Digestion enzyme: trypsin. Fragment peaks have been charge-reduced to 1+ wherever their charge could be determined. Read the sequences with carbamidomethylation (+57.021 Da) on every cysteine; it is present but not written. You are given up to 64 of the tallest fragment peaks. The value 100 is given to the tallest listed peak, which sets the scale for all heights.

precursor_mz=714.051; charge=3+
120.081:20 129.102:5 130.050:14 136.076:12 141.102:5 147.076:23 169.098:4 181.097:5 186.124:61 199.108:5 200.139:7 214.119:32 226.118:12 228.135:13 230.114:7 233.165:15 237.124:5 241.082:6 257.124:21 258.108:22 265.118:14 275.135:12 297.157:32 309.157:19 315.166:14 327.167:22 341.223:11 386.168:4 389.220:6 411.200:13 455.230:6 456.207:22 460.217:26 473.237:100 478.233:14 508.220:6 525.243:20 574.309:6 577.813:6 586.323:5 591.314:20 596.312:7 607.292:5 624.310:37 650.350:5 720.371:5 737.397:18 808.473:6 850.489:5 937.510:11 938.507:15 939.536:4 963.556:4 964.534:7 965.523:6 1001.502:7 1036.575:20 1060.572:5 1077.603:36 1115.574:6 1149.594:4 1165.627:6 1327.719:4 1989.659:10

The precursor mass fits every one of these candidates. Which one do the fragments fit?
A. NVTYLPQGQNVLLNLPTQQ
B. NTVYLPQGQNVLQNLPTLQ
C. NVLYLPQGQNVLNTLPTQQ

Answer: A, NVTYLPQGQNVLLNLPTQQ. Matches among the b and y ions: 10 for A, 6 for B and 5 for C.

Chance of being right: 0.99
Peak identities: 473.237 -> y_4+, 186.124 -> a_2+, 624.310 -> internal-PQGQNV, 214.119 -> b_2+, 297.157 -> b_3-H2O+, 460.217 -> b_4-H2O+, 147.076 -> y_1+, 456.207 -> y_4-NH3+, 327.167 -> internal-PTQ, 258.108 -> y_2-NH3+, 257.124 -> y_2-H2O+, 591.314 -> b_5+, 525.243 -> internal-PQGQN, 309.157 -> internal-PTQ-H2O, 265.118 -> internal-TY, 130.050 -> y_1-NH3+, 478.233 -> b_4+, 315.166 -> b_3+, 228.135 -> internal-LN, 411.200 -> internal-PQGQ, 275.135 -> y_2+, 136.076 -> imm Y, 226.118 -> internal-PQ, 200.139 -> internal-LN-CO, 1001.502 -> b_9+, 230.114 -> internal-TQ, 455.230 -> y_4-H2O+, 586.323 -> y_5+, 237.124 -> internal-TY-CO, 181.097 -> internal-PT-H2O, 199.108 -> internal-PT, 1327.719 -> b_12+